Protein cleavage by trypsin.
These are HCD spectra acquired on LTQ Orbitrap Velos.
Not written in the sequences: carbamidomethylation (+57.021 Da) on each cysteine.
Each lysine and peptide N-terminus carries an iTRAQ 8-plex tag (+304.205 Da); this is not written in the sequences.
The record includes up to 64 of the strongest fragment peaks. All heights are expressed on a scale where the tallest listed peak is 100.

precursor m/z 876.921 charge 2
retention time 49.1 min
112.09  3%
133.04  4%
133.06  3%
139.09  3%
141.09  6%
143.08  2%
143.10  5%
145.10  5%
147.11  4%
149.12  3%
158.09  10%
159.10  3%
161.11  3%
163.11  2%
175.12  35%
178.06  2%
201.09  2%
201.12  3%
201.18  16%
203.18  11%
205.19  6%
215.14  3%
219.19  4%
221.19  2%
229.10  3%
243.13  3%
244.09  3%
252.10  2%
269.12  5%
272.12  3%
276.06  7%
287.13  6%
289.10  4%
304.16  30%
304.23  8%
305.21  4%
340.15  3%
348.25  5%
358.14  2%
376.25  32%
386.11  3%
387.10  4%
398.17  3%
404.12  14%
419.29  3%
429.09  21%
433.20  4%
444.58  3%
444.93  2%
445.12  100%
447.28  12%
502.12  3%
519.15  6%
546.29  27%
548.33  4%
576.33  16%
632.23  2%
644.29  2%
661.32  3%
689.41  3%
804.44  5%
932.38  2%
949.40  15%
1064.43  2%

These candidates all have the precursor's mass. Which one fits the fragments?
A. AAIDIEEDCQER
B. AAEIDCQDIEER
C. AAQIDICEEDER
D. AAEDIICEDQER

Select B (AAEIDCQDIEER).

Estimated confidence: 99%
Ions assigned: imm. R-NH3 at 112.09; imm. C(cam) at 133.04; y1-NH3 at 158.09; y1 at 175.12; internal AE at 201.09; internal EI-CO at 215.14; internal EI at 243.13; internal QD at 244.09; internal DC at 276.06; y2-NH3 at 287.13; internal CQ at 289.10; y2 at 304.16; cleaved tag at 305.21; a1 at 348.25; b1 at 376.25; internal DCQ at 404.12; a2 at 419.29; y3 at 433.20; b2 at 447.28; internal DCQD at 519.15; y4 at 546.29; a3 at 548.33; b3 at 576.33; y5-NH3 at 644.29; y5 at 661.32; b4 at 689.41; b5 at 804.44; y7-NH3 at 932.38; y7 at 949.40; y8 at 1064.43